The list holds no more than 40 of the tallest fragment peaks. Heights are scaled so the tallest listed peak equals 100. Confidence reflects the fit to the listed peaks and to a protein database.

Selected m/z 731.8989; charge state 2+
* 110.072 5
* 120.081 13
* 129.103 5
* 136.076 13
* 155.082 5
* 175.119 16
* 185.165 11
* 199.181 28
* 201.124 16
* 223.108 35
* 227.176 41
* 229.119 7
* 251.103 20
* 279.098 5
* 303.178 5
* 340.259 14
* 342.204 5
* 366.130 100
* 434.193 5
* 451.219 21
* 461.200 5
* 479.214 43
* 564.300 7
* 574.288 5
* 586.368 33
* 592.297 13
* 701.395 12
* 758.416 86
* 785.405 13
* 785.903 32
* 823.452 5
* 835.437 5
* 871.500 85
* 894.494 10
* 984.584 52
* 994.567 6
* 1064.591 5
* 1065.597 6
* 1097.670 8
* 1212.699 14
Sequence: SYDIIIGDGLLQR
How sure: almost certain, 99%
Mods: none | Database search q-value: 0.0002 | Observed mass: 1461.783 Da | Order not shown by the fragments: S1-Y2, G9-L11
Interpreted peaks: {"175.119": "y1", "303.178": "y2", "586.368": "y5", "701.395": "y6", "758.416": "y7", "871.500": "y8", "984.584": "y9", "1097.670": "y10", "1212.699": "y11", "251.103": "b2", "366.130": "b3", "479.214": "b4", "592.297": "b5", "461.200": "b4-H2O", "574.288": "b5-H2O", "223.108": "a2", "451.219": "a4", "564.300": "a5", "199.181": "int(II-CO)", "201.124": "int(DI-CO)", "227.176": "int(II)", "229.119": "int(DI)", "279.098": "int(YD)", "340.259": "int(III)", "342.204": "int(DII)", "136.076": "Y immonium"}

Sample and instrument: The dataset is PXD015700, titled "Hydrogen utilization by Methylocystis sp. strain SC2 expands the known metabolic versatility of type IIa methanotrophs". The material is from Methylocystis hydrogenophila. Conditions of this sample: strain: SC2; material: cells. Enzyme: trypsin. Run on Q Exactive.